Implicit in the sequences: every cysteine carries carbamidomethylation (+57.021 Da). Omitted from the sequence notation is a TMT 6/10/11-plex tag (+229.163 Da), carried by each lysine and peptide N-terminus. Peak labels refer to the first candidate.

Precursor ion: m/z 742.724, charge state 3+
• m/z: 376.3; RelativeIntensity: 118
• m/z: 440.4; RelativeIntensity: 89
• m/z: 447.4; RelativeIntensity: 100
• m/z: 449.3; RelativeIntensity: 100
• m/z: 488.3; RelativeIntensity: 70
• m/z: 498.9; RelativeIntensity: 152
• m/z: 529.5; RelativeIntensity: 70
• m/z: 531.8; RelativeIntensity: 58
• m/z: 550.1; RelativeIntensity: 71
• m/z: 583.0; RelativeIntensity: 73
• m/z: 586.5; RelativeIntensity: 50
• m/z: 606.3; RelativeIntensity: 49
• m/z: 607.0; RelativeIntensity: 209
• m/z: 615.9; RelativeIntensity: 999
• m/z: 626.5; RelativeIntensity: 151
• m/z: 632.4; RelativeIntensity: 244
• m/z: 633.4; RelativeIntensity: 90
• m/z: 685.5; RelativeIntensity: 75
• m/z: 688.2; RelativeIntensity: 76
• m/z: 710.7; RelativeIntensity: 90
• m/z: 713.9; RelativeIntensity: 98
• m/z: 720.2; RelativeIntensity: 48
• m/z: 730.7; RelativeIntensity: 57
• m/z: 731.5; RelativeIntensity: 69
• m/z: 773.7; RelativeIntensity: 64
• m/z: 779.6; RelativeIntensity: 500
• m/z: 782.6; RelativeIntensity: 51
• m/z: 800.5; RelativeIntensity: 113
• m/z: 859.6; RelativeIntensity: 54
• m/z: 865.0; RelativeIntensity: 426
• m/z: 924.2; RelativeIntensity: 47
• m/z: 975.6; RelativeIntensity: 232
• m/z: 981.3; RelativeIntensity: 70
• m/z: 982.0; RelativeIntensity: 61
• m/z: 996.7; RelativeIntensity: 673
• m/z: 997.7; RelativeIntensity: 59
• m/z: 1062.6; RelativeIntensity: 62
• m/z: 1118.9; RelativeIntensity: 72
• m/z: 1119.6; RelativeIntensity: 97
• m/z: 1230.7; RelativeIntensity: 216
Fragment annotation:
b7 2+	449.3
y10 2+	488.3
b8 2+	498.9
b3	529.5
y11 2+	531.8
b10 2+	583.0
y13-H2O 2+	607.0
y13 2+	615.9
b4	626.5
y6	633.4
a5	685.5
b13 2+	710.7
y15 2+	713.9
b6-H2O	782.6
b6	800.5
y10	975.6
b8	996.7
b8 13C	997.7
y11	1062.6
y13	1230.7
Suggested sequence: VSLPSSPVPASPASSSGADQR [0.90]
Molecular formula: C91[13C]4H157N26[15N]O34 | Monoisotopic mass: 2225.1491 Da | Cleavages seen: 9 of 20 | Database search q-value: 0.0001 | Protein's organism: Homo sapiens

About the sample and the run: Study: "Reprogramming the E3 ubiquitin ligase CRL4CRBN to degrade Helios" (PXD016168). The sample was sourced from Homo sapiens. The sample: run type: fraction series; strain: Jurkat; material: cells; health: T-cell acute lymphoblastic leukemia cell line; time: 4 hours; tmt channels: vehicle (DMSO) x3, ALV1 1 µM, ALV2 1 µM; fraction: 17. Digestion was done with trypsin. Fragmentation by CID; spectra measured on Orbitrap Fusion Lumos. Fragments were measured at unit resolution, so match them within 0.5 m/z.